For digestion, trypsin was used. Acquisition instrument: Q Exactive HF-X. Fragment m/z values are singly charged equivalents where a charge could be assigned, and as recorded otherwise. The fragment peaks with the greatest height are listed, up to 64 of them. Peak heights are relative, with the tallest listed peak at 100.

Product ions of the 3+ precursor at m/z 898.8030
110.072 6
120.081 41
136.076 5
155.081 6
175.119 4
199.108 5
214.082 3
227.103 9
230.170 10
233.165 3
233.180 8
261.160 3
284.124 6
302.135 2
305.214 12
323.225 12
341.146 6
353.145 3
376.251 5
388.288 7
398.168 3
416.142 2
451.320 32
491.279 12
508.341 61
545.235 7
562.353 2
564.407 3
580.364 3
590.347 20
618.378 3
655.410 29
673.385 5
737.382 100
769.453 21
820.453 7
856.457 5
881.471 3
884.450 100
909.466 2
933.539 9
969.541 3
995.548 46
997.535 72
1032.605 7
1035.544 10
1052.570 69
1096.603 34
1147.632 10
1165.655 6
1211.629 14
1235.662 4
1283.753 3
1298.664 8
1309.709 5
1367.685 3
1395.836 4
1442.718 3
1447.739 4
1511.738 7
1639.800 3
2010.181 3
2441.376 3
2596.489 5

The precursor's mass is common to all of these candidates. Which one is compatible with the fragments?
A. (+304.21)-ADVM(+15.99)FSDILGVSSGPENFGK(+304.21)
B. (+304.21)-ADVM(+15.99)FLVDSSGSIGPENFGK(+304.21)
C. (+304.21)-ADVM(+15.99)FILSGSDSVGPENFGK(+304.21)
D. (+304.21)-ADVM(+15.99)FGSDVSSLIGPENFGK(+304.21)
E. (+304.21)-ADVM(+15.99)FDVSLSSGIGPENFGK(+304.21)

Final answer: B, (+304.21)-ADVM(+15.99)FLVDSSGSIGPENFGK(+304.21). Matched b and y fragment ions: 11 for A, 18 for B, 12 for C, 12 for D and 14 for E.

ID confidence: 99%
Identified fragments:
F immonium: 120.081
int(GP): 155.081
int(PE-28): 199.108
int(PE): 227.103
int(FL-28): 233.165
int(FL): 261.160
int(GPE): 284.124
int(VDS): 302.135
intact tag: 305.214
int(PEN): 341.146
b1: 376.251
int(GPEN): 398.168
y1: 451.320
b2: 491.279
y2: 508.341
int(PENFG): 545.235
a3: 562.353
b3: 590.347
y3: 655.410
b4-64: 673.385
b4: 737.382
y4: 769.453
b5-64: 820.453
a5: 856.457
y5-17: 881.471
b5: 884.450
b6-64: 933.539
a6: 969.541
y6: 995.548
b6: 997.535
b7-64: 1032.605
y7-17: 1035.544
y7: 1052.570
b7: 1096.603
b8-64: 1147.632
y8: 1165.655
b8: 1211.629
y9-17: 1235.662
b9: 1298.664
y10: 1309.709
b10-18: 1367.685
b11: 1442.718
b12-18: 1511.738